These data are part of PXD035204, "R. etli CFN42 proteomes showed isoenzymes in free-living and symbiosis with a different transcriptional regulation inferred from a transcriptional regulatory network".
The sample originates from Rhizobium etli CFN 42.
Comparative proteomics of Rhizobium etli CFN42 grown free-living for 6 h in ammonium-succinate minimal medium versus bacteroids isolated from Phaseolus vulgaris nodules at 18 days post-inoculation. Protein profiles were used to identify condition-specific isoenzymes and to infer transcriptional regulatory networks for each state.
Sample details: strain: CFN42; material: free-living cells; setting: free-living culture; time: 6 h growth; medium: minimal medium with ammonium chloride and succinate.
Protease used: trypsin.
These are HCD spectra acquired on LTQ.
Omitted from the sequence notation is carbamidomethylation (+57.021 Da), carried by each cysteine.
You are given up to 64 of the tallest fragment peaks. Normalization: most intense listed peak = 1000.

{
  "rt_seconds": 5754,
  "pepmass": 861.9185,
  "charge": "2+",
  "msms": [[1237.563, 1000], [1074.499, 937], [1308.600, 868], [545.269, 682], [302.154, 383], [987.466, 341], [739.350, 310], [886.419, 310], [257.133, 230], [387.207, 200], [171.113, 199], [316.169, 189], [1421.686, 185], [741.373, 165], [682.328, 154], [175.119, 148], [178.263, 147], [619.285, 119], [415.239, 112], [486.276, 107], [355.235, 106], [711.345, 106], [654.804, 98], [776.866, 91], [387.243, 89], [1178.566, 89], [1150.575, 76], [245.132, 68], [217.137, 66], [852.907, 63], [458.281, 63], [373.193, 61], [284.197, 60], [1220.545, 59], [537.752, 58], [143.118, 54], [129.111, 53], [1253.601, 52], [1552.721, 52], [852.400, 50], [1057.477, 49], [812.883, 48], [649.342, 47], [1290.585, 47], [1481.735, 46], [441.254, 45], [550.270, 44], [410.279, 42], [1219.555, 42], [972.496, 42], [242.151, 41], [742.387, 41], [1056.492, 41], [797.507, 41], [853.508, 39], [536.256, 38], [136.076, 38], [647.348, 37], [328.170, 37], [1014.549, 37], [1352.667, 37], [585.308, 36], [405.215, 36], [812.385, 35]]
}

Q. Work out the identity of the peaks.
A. 175.119 -> y1 +R, 545.269 -> y5, 682.328 -> y6 +H, 739.350 -> y7 +G, 886.419 -> y8 +F, 987.466 -> y9 +T, 1074.499 -> y10 +S, 537.752 -> y10 2+, 1237.563 -> y11 +Y, 619.285 -> y11 2+, 1308.600 -> y12 +A, 654.804 -> y12 2+, 1421.686 -> y13 +L, 711.345 -> y13 2+, 1552.721 -> y14 +M, 776.866 -> y14 2+, 812.385 -> y15 2+ +A, 171.113 -> b2 +VA, 302.154 -> b3 +M, 415.239 -> b4 +L, 486.276 -> b5 +A, 649.342 -> b6 +Y, 1178.566 -> b11, 1056.492 -> y10-H2O, 1057.477 -> y10-NH3, 1219.555 -> y11-H2O, 1220.545 -> y11-NH3, 1290.585 -> y12-H2O, 143.118 -> a2, 387.243 -> a4, 458.281 -> a5, 1150.575 -> a11, 852.907 -> p-H2O 2+, 217.137 -> int(ML-CO), 245.132 -> int(ML), 316.169 -> int(AML), 387.207 -> int(AMLA), 136.076 -> immonium Y, 812.883 -> y15 2+ M+1

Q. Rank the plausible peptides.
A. VAMLAYSTFGHPSGER, probability 99%